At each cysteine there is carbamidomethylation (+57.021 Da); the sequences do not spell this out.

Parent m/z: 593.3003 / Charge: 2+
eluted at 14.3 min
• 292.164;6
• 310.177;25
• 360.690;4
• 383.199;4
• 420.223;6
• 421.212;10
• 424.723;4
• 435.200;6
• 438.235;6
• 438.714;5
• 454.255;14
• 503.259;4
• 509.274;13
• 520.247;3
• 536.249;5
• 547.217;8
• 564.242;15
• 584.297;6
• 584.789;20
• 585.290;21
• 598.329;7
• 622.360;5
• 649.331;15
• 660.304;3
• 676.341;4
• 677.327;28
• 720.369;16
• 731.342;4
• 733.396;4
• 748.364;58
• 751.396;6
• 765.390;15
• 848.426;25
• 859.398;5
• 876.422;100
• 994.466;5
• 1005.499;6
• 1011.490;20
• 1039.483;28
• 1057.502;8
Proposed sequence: YDREIAQYK, probability 99%
Calculated monoisotopic mass: 1184.5826 Da | Mass error: +2.9 ppm | Share of listed intensity explained: 91% | Protein match: HMG box domain-containing protein (EDS130_LOCUS475, A0A813MP65) | Precursor neutral mass: 1184.586 Da | Order not shown by the fragments: Y1-D2
Fragment ions: y2-H2O = 292.164, y2 = 310.177, y3-H2O = 420.223, y3-NH3 = 421.212, b3 = 435.200, y3 = 438.235, b7^2 = 438.714, y7^2 = 454.255, y8-NH3^2 = 503.259, y4 = 509.274, b8^2 = 520.247, a4 = 536.249, b4-NH3 = 547.217, b4 = 564.242, precursor-H2O^2 = 584.297, precursor-NH3^2 = 584.789, precursor-NH3^2+i = 585.290, y5 = 622.360, a5 = 649.331, b5-NH3 = 660.304, b5 = 677.327, a6 = 720.369, b6-NH3 = 731.342, y6-H2O = 733.396, b6 = 748.364, y6 = 751.396, a7 = 848.426, b7-NH3 = 859.398, b7 = 876.422, y8-NH3 = 1005.499, a8 = 1011.490, b8 = 1039.483

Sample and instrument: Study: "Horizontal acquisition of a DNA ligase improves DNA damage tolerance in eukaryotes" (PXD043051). The sample analysed here came from Adineta vaga. Sample details: material: whole animal soluble protein extract. The protein sample was treated with trypsin for digestion. Instrument for these spectra: timsTOF Pro.